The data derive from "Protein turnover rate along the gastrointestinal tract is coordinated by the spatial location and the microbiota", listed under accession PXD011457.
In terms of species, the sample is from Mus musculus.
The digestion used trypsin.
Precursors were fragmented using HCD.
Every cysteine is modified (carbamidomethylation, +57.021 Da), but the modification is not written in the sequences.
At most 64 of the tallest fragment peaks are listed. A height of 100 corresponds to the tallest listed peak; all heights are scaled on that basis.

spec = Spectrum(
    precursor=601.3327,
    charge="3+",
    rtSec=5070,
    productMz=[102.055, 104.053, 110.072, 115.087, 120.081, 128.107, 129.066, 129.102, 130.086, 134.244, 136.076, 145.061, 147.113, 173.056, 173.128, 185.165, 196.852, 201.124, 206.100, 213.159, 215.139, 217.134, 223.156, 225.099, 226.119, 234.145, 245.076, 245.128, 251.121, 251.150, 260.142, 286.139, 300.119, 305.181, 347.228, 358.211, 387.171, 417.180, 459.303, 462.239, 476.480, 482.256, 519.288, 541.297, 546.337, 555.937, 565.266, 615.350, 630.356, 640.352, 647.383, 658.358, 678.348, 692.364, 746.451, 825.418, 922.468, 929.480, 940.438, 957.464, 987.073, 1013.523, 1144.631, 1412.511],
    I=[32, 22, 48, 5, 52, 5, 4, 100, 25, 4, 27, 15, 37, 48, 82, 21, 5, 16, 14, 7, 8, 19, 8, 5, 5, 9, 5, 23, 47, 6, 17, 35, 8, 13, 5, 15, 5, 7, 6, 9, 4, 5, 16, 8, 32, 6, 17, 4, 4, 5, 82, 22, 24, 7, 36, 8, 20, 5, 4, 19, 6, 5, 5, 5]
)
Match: [+43.0058]-ELMKLPSDVVTSVRGK, probability 0.90
Monoisotopic mass: 1800.9768 Da
From protein: Ornithine aminotransferase, mitochondrial (Oat, P29758)
Position in protein: 359-374
Fragment annotation: 147.113: y1, 459.303: y4, 546.337: y5, 647.383: y6, 746.451: y7, 1144.631: y11, 173.056: b1, 286.139: b2, 417.180: b3, 658.358: b5, 957.464: b8, 129.102: y1-H2O, 130.086: y1-NH3, 630.356: y6-NH3, 640.352: b5-H2O, 825.418: b7-NH3, 940.438: b8-NH3, 145.061: a1, 929.480: a8, 300.119: int PSD, 102.055: imm. E, 104.053: imm. M